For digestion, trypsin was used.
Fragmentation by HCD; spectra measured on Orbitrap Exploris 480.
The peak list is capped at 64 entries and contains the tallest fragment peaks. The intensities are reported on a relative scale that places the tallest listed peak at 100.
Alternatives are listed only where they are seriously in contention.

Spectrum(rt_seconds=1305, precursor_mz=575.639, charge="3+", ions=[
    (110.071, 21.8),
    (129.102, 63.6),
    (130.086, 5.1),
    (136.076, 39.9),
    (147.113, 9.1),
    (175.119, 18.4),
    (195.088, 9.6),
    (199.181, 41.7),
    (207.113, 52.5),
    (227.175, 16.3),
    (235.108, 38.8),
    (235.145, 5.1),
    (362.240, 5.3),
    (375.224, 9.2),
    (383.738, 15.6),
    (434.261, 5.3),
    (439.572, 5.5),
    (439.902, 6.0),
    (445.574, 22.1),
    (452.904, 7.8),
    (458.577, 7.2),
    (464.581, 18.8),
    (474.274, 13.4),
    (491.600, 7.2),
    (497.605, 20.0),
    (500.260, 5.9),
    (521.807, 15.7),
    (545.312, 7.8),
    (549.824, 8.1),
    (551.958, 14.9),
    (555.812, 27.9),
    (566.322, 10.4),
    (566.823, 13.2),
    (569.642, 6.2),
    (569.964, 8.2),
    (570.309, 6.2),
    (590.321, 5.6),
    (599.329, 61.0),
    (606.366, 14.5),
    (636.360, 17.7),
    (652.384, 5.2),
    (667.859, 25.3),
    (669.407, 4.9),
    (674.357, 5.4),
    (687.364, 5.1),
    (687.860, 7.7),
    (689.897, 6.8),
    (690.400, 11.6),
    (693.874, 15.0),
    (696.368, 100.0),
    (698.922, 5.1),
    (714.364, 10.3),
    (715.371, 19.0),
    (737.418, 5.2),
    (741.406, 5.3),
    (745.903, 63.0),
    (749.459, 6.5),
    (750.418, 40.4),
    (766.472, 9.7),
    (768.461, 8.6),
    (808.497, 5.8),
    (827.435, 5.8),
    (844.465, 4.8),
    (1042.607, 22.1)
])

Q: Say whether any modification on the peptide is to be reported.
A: None.

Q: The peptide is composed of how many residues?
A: It has 15 residues.

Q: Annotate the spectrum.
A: [(696.368, "y12++"), (745.903, "y13++"), (599.329, "y10++"), (207.113, "a2"), (136.076, "Imm-Y"), (235.108, "b2"), (555.812, "y9++"), (667.859, "y11++"), (110.071, "Imm-H"), (497.605, "y13+++"), (464.581, "y12+++"), (175.119, "y1"), (383.738, "y6++"), (551.958, "y14+++"), (766.472, "y6"), (195.088, "internal-GH"), (375.224, "y6-NH3++"), (569.964, "precursor-NH3+++"), (687.860, "y12-NH3++"), (827.435, "y14++"), (590.321, "y10-H2O++"), (434.261, "y7++"), (652.384, "y5-NH3"), (687.364, "y12-H2O++")]

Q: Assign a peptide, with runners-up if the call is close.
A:
* AYVGHSGWTPPQLRR, 0.99